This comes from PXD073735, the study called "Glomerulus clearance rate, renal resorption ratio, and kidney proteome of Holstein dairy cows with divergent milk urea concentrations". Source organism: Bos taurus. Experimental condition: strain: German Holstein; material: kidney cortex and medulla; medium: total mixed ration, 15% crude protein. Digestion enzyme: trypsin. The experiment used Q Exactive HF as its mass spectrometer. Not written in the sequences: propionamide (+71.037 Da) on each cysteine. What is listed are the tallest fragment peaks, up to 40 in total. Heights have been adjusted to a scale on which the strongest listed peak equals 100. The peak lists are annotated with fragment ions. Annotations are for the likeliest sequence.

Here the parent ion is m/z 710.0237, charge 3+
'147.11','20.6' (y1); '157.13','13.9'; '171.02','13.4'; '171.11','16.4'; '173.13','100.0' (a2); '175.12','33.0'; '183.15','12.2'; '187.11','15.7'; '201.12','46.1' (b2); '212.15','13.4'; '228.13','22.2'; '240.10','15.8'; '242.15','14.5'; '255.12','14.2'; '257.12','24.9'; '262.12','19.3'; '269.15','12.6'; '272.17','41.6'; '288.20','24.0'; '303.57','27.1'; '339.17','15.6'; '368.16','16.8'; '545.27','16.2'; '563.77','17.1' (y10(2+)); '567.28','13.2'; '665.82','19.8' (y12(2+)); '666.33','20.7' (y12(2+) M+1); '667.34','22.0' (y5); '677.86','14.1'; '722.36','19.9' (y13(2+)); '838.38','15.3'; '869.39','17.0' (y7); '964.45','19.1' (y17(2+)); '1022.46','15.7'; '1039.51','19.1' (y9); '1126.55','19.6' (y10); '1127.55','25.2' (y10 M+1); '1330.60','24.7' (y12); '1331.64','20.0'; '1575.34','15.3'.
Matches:
* SIEQQVLGFSGLSDDKNYK, highly likely
Chemical formula: C93H146N24O33
Precursor mass error: +0.4 ppm
Matched intensity: 45%
Bonds covered: 8 of 18
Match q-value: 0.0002
Observed mass: 2127.049 Da